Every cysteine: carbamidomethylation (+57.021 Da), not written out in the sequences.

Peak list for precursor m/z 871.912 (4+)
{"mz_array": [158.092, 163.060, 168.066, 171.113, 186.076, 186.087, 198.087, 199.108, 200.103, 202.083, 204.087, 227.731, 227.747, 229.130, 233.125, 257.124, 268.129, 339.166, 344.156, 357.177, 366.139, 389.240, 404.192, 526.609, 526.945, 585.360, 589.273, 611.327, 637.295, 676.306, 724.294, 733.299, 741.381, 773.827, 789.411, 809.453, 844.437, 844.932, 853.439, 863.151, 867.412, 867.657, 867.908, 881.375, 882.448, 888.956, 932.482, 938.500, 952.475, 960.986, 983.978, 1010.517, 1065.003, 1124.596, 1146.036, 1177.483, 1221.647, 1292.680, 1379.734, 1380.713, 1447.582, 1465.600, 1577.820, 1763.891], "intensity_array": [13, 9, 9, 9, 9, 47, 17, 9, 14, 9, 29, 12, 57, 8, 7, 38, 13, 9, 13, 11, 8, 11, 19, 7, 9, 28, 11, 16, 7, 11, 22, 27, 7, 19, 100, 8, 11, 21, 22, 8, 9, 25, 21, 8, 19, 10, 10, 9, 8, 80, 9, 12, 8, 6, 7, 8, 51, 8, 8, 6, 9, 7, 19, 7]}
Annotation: y_15^2 (789.411) | y_19^2 (960.986) | y_11 (1221.647) | b_2 (186.087) | b_3 (257.124) | y_5 (585.360) | precursor-NH3^4 (867.657) | y_16^2 (853.439) | precursor-NH3^4 iso1 (867.908) | y_16-NH3^2 (844.932) | y_15 (1577.820) | b_4 (404.192) | y_11^2 (611.327) | int AQ (200.103) | int GSAQ (344.156) | a_2 (158.092) | y_20^2 (1010.517) | b_7 (676.306) | y_3 (389.240) | b_6 (589.273) | y_16-H2O^2 (844.437) | int PTSA (357.177) | y_18^2 (932.482) | y_17^2 (888.956) | int PT-CO (171.113) | y_8 (938.500) | b_16-H2O (1447.582) | int NS (202.083) | int PT (199.108) | precursor-H2O^4 (867.412) | y_15^3 iso1 (526.945) | y_13 (1379.734) | y_12 (1292.680) | y_7 (809.453) | b_13 (1177.483) | a_3 (229.130) | y_19-NH3^2 (952.475) | b_16 (1465.600) | y_15^3 (526.609) | int PSVESH (637.295) | y_10 (1124.596)
Peptide candidates:
1) NAAFGQSGGANSDSNSVGSAQPTSAPSVESHPVLEK 0.99
Modifications: none
Molecular formula: C144H226N44O57
Intensity explained: 70%
Backbone bonds with an ion: 20 of 35
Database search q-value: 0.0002

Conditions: Digestion of the proteins employed trypsin. The data were collected using HCD fragmentation.